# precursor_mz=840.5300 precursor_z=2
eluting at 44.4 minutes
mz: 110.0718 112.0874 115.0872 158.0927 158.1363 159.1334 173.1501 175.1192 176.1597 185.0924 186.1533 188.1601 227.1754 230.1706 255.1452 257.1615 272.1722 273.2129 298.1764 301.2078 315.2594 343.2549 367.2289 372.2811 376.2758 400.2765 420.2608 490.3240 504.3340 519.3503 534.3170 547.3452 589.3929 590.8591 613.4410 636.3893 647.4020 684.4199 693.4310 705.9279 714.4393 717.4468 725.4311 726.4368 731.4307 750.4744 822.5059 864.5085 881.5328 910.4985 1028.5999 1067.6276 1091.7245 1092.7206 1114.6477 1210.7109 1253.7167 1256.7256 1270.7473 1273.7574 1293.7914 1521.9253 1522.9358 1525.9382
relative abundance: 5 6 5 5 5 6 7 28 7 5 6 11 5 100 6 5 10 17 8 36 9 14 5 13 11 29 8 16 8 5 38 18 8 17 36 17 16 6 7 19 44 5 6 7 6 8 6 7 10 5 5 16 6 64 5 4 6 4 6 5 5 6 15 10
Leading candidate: (tmt)-HK(tmt)DIDILIVR
Estimated probability: 90%
Chemical formula: C71[13C]8H136N18[15N]2O19; Calculated monoisotopic mass: 1679.0500 Da; Mass error: -2.7 ppm; Explained intensity: 33%; Protein's organism: Mus musculus; Residues whose order the peaks leave open: K2-D5, I8-V9
Assignments:
m/z 230.1706: cleaved tag
m/z 534.3170: b5(2+)
m/z 613.4410: y5
m/z 175.1192: y1
m/z 590.8591: b6(2+)
m/z 647.4020: b7(2+)
m/z 1067.6276: b5
m/z 112.0874: immonium R-17
m/z 158.0927: y1-17
m/z 257.1615: y2-17
m/z 1293.7914: b7
m/z 367.2289: b1
m/z 110.0718: immonium H

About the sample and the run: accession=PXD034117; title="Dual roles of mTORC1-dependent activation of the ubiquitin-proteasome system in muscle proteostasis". Source organism: Mus musculus. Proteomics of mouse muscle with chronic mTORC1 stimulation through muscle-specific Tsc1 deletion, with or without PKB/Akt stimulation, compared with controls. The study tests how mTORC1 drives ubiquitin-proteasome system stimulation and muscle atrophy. Sample conditions: material: skeletal muscle. The sample was digested using trypsin. The data come from Q Exactive HF.